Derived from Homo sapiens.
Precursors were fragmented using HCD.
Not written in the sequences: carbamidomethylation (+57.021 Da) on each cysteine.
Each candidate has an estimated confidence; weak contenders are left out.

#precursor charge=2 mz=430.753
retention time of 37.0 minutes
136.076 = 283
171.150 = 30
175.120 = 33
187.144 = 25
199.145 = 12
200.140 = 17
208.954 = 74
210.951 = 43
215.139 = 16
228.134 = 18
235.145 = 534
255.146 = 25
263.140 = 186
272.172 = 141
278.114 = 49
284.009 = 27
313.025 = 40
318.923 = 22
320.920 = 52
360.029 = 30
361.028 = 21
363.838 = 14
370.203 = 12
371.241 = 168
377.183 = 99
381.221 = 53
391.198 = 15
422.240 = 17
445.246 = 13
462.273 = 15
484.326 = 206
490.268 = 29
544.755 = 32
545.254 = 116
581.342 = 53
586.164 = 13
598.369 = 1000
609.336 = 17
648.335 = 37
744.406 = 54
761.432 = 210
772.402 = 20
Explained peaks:
175.120,y1
272.172,y2
371.241,y3
484.326,y4
598.369,y5
761.432,y6
381.221,y6 2+
263.140,b2
377.183,b3
490.268,b4
255.146,y2-NH3
581.342,y5-NH3
744.406,y6-NH3
235.145,a2
462.273,a4
422.240,precursor-NH3 2+
200.140,int NL-CO
228.134,int NL
278.114,int YN
391.198,int YNL
136.076,Y immonium
Best match: VYNLVPR [very strong]
Matched intensity: 83%; Bond coverage: 6 of 6; Order taken from the database: none